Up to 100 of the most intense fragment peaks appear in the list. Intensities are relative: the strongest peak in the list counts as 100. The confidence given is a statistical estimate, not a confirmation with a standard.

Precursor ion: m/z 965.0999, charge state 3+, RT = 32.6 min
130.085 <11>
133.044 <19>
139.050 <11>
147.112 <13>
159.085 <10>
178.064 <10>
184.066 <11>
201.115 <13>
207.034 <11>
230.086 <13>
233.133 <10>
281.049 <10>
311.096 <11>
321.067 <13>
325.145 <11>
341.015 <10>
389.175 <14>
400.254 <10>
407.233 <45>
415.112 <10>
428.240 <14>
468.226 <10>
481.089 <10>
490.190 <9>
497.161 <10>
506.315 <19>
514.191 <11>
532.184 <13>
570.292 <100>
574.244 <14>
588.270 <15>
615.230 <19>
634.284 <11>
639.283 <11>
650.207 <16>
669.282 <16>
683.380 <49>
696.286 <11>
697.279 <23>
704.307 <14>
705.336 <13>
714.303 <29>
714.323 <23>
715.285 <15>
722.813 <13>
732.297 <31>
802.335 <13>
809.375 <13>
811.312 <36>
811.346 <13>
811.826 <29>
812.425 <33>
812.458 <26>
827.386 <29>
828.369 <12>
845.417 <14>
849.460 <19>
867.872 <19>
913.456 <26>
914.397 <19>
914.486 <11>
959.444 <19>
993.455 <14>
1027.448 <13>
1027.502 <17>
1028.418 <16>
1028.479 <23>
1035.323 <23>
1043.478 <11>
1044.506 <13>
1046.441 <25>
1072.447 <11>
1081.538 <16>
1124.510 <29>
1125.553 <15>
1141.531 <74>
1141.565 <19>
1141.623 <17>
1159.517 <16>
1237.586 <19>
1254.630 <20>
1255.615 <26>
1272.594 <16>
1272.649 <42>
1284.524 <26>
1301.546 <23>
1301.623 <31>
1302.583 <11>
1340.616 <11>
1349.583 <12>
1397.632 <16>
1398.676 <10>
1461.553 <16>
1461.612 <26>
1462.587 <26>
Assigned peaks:
y1-NH3	130.085
imm. C(cam)	133.044
y1	147.112
y3	407.233
b6-H2O	514.191
y4	570.292
b7-H2O	615.230
y5	683.380
b8-H2O	714.303
b8-NH3	715.285
y12-H2O++	802.335
y12++	811.312
y6	812.425
b9-H2O	827.386
b9-NH3	828.369
y13++	867.872
y7	913.456
b10	959.444
y8	1027.502
b11-H2O	1028.479
y9-NH3	1124.510
y9	1141.565
y10-CH4SO	1237.586
b13-H2O	1254.630
b13-NH3	1255.615
b13	1272.649
y11	1461.612
Interpretation: GSGTNDTVLNSIIC(cam)C(cam)C(cam)NNTEIYM(ox)LK, 0.99
PTMs: carbamidomethylation on C14, carbamidomethylation on C15, carbamidomethylation on C16 and oxidation on M23
Molecular formula: C117H193N33O44S4
Theoretical neutral mass: 2892.2762 Da
Share of listed intensity explained: 40%
Measured neutral mass: 2892.278 Da
Order not fixed by the main ion series: G1-N10, S11-I12, M23-L24

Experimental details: The biological source of the sample is Opisthorchis viverrini. Conditions of this sample: material: extracellular vesicles pelleting at 15,000 g (microvesicles); extract: EV cargo (luminal) proteins. The protease used was trypsin. The data come from TripleTOF 6600.